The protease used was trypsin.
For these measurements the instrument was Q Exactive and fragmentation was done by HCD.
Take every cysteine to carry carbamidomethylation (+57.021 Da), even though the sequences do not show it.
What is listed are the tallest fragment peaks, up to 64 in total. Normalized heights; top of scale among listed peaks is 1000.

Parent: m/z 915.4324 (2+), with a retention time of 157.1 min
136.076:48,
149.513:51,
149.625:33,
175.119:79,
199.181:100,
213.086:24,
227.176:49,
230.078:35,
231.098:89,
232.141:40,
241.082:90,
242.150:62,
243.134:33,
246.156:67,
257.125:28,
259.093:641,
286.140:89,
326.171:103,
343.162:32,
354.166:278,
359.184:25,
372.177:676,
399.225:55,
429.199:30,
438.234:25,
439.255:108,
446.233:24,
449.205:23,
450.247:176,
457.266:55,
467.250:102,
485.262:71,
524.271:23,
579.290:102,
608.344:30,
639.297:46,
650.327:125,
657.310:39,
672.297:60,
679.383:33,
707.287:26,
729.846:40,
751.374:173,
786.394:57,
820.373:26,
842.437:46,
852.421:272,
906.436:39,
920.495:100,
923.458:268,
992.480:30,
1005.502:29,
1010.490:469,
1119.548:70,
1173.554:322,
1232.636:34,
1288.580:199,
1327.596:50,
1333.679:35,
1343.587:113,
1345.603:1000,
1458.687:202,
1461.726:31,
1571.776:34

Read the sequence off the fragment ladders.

In neutral form, the 2+ precursor at m/z 915.4324 has a mass of 1828.850 Da.

In the y series, reading runs from the C-terminus and begins at water plus a proton (19.018):
y1 175.119: +156.101 = R
y2 246.156: +71.037 = A
y4 450.247: +204.091 = perhaps F + G (order unknown)
y5 579.290: +129.043 = E
y6 650.327: +71.037 = A
y7 751.374: +101.047 = T
y8 852.421: +101.047 = T
y9 923.458: +71.037 = A
y10 1010.490: +87.032 = S
y11 1173.554: +163.064 = Y
y12 1288.580: +115.026 = D
y13 1345.603: +57.023 = G
y14 1458.687: +113.084 = L/I
y15 1571.776: +113.089 = L/I
From the last y ion to the intact peptide (MH+): 258.08 = possibly E + E

The b series goes from the N-terminus, and its starting value is a proton (1.007):
b2 259.093: +258.086 = possibly E + E
b3 372.177: +113.084 = L/I
b4 485.262: +113.085 = L/I
b6 657.310: +172.048 = perhaps D + G (order unknown)
b7 820.373: +163.063 = Y

Sequence with mass gaps: {258.086}LLGDYSATTAE{204.091}AR. L is written for L/I.

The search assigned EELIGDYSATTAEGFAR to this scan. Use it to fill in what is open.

Gap 258.086 -> EE (258.085)
Gap 204.091 -> GF (204.090)
The peptide's calculated mass is 1828.848 Da.

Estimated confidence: secure
Peak annotations: y13 1345.603 | b3 372.177 | b2 259.093 | y10 1010.490 | y11 1173.554 | b3-H2O 354.166 | y8 852.421 | y9 923.458 | y14 1458.687 | y12 1288.580 | y4 450.247 | y7 751.374 | y6 650.327 | b4-H2O 467.250 | y5 579.290 | int(LI-CO) 199.181 | b2-H2O 241.082 | a2 231.098 | int(IGD) 286.140 | y1 175.119 | b4 485.262 | y2 246.156 | y15++ 786.394 | a4 457.266 | int(LIGD) 399.225 | y13-H2O 1327.596 | int(LI) 227.176 | immonium Y 136.076 | b6-H2O 639.297 | y14++ 729.846 | b6 657.310 | y15 1571.776 | int(EL) 243.134 | y10-H2O 992.480 | b7 820.373 | int(IGDY) 449.205 | b5-H2O 524.271